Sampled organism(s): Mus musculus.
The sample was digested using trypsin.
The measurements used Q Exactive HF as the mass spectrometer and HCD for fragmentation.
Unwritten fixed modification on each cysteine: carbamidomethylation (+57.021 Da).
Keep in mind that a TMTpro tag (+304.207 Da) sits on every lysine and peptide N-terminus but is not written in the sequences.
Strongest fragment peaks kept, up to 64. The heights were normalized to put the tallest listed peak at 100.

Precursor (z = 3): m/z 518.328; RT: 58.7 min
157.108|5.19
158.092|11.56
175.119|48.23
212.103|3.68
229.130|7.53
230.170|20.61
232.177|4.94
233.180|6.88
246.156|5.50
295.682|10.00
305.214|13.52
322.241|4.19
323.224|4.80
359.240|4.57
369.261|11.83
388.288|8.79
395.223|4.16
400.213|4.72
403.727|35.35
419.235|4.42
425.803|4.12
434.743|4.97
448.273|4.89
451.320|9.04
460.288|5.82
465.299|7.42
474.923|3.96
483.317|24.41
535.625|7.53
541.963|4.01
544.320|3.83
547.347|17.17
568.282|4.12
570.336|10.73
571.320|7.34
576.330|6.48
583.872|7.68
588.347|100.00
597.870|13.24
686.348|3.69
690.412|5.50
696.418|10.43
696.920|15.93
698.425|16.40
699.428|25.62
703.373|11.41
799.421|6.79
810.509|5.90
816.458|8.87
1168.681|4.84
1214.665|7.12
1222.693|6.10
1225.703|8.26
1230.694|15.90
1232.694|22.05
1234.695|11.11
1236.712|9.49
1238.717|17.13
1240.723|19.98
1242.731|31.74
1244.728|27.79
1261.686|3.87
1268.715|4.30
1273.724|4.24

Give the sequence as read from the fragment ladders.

At charge 3+, a precursor m/z of 518.328 gives a neutral mass of 1551.962 Da.

y ladder as read from the C-terminus, with water plus a proton (19.018) as the base:
y1 175.119: +156.101 = R
y2 246.156: +71.037 = A
y3 359.240: +113.084 = L/I
y4 460.288: +101.048 = T
y5 588.347: +128.059 = Q
y6 703.373: +115.026 = D
y7 816.458: +113.085 = L/I
Spacing between the final y ion and MH+: 736.51 = K(+304.21) with the terminal +304.21

The peptide in the match is KLDQTIAR, at 1551.959 Da by calculation. The steps do not tell L from I, so the letters chosen there are not shown by the ladders.

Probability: 99%
Peak annotations:
ion	m/z
y1-H2O	157.108
y1-NH3	158.092
y1	175.119
y2-NH3	229.130
y2	246.156
tag ion	305.214
y3	359.240
b1++	369.261
b2++	425.803
y4	460.288
b3++	483.317
b4++	547.347
y5-H2O	570.336
y5-NH3	571.320
y5	588.347
b5++	597.870
y6-NH3	686.348
y6	703.373
y7	816.458